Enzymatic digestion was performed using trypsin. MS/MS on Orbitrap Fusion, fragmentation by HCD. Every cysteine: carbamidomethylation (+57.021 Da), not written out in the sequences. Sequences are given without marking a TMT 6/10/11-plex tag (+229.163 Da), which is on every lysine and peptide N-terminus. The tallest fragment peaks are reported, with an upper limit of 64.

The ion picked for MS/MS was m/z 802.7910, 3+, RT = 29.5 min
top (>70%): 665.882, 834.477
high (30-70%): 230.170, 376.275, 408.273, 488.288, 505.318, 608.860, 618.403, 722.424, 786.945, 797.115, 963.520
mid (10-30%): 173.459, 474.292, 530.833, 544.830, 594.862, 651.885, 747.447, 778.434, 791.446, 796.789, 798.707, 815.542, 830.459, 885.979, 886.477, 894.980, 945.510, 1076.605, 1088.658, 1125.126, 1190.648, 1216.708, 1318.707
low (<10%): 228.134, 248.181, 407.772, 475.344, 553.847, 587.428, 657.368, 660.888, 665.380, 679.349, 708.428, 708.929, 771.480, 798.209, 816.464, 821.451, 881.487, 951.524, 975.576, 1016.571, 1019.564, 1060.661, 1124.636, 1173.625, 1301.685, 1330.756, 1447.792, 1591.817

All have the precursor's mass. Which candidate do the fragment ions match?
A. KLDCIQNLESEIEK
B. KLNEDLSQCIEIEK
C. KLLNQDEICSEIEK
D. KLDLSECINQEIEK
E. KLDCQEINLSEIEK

A; KLDCIQNLESEIEK.

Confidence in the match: 99%
Annotation: int(NL) = 228.134; tag ion = 230.170; y_1 = 376.275; b_3(2+) = 408.273; b_4(2+) = 488.288; y_2 = 505.318; b_5(2+) = 544.830; b_1 = 587.428; b_6(2+) = 608.860; y_3 = 618.403; b_7-NH3(2+) = 657.368; b_7(2+) = 665.882; b_8(2+) = 722.424; y_4 = 747.447; b_9-NH3(2+) = 778.434; b_9(2+) = 786.945; precursor-H2O(3+) = 796.789; precursor-NH3(3+) = 797.115; b_3 = 815.542; y_5-H2O = 816.464; b_10-H2O(2+) = 821.451; b_10(2+) = 830.459; y_5 = 834.477; b_11-H2O(2+) = 885.979; b_11-NH3(2+) = 886.477; b_11(2+) = 894.980; y_6-H2O = 945.510; b_12(2+) = 951.524; y_6 = 963.520; b_4 = 975.576; a_5 = 1060.661; y_7 = 1076.605; b_5 = 1088.658; y_8-NH3 = 1173.625; y_8 = 1190.648; b_6 = 1216.708; y_9-NH3 = 1301.685; y_9 = 1318.707; b_7 = 1330.756; y_11 = 1591.817